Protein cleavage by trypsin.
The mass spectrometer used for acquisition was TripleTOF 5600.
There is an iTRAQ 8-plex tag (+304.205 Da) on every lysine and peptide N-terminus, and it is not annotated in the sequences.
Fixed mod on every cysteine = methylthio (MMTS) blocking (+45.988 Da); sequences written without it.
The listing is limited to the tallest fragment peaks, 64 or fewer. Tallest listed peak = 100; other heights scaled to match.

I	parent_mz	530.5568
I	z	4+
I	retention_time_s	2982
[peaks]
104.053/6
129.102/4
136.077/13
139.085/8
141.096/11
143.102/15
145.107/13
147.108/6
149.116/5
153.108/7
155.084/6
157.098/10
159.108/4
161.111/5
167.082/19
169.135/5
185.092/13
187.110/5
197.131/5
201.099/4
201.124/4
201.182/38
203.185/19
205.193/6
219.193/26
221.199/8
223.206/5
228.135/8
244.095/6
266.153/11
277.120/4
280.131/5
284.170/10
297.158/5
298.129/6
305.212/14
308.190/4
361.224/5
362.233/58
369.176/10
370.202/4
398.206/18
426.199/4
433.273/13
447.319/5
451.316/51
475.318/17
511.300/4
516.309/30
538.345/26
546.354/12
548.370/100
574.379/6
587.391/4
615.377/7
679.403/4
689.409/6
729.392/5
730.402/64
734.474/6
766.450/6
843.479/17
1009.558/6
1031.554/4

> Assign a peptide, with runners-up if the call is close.
1. GPGVDLPSVNLSMPK (secure, 99%)

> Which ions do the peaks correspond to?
{"M immonium": 104.05, "int. GV-CO": 129.10, "int. GV": 157.10, "int. PS-H2O": 167.08, "int. PS": 185.09, "int. LS": 201.12, "int. NL": 228.14, "intact tag": 305.21, "b(1)": 362.23, "int. PGVD": 369.18, "y(1)": 451.32, "b(3)": 516.31, "y(2)": 548.37, "b(4)": 615.38, "y(3)": 679.40, "b(5)": 730.40, "y(4)": 766.45, "b(6)": 843.48, "b(8)-H2O": 1009.56}